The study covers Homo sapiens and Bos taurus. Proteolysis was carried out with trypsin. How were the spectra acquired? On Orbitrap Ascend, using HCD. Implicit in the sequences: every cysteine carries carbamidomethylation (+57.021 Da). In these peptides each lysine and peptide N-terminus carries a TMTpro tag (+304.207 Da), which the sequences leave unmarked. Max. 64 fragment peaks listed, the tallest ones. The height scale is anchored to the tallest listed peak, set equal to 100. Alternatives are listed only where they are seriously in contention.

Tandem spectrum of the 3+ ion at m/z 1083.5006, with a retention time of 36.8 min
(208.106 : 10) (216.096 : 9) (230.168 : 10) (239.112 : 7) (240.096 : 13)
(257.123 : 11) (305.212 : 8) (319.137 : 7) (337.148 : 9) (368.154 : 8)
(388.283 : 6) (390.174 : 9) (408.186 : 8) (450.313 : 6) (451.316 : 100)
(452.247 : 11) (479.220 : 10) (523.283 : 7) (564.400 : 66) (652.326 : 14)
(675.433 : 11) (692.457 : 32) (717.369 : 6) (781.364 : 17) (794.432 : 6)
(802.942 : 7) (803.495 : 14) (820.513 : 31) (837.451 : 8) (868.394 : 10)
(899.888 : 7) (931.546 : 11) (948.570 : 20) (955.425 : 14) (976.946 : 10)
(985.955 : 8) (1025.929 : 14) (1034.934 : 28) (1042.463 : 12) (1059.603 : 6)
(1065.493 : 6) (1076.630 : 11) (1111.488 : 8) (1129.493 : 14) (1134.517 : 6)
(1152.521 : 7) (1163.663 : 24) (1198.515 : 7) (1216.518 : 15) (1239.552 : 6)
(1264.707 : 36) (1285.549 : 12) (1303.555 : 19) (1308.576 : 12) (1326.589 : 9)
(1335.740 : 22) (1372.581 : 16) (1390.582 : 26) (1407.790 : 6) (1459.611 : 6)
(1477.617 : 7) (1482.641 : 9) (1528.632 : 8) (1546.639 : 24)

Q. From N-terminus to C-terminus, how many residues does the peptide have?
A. 25 amino acid residues.

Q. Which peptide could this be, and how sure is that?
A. M[+15.9949]AEESSSSSSSSS[+79.9663]PTAATSQQQQLK
Confidence: 0.95

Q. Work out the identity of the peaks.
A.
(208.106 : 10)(none) (216.096 : 9)(SQ internal) (230.168 : 10)(none) (239.112 : 7)(none) (240.096 : 13)(none)
(257.123 : 11)(QQ internal) (305.212 : 8)(whole tag) (319.137 : 7)(none) (337.148 : 9)(none) (368.154 : 8)(none)
(388.283 : 6)(none) (390.174 : 9)(none) (408.186 : 8)(none) (450.313 : 6)(none) (451.316 : 100)(y1)
(452.247 : 11)(b1) (479.220 : 10)(none) (523.283 : 7)(b2) (564.400 : 66)(y2) (652.326 : 14)(b3)
(675.433 : 11)(y3-NH3) (692.457 : 32)(y3) (717.369 : 6)(b4-CH4SO) (781.364 : 17)(b4) (794.432 : 6)(y12-NH3++)
(802.942 : 7)(y12++) (803.495 : 14)(y4-NH3) (820.513 : 31)(y4) (837.451 : 8)(y13-H3PO4++) (868.394 : 10)(b5)
(899.888 : 7)(none) (931.546 : 11)(y5-NH3) (948.570 : 20)(y5) (955.425 : 14)(b6) (976.946 : 10)(none)
(985.955 : 8)(none) (1025.929 : 14)(none) (1034.934 : 28)(none) (1042.463 : 12)(b7) (1059.603 : 6)(y6-NH3)
(1065.493 : 6)(b8-CH4SO) (1076.630 : 11)(y6) (1111.488 : 8)(b8-H2O) (1129.493 : 14)(b8) (1134.517 : 6)(none)
(1152.521 : 7)(b9-CH4SO) (1163.663 : 24)(y7) (1198.515 : 7)(b9-H2O) (1216.518 : 15)(b9) (1239.552 : 6)(b10-CH4SO)
(1264.707 : 36)(y8) (1285.549 : 12)(b10-H2O) (1303.555 : 19)(b10) (1308.576 : 12)(none) (1326.589 : 9)(b11-CH4SO)
(1335.740 : 22)(y9) (1372.581 : 16)(b11-H2O) (1390.582 : 26)(b11) (1407.790 : 6)(none) (1459.611 : 6)(b12-H2O)
(1477.617 : 7)(b12) (1482.641 : 9)(none) (1528.632 : 8)(none) (1546.639 : 24)(b13-H3PO4)

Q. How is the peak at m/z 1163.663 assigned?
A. That's y7 at m/z 1163.663, in other words the last 7 residues (SQQQQLK), charge 1+.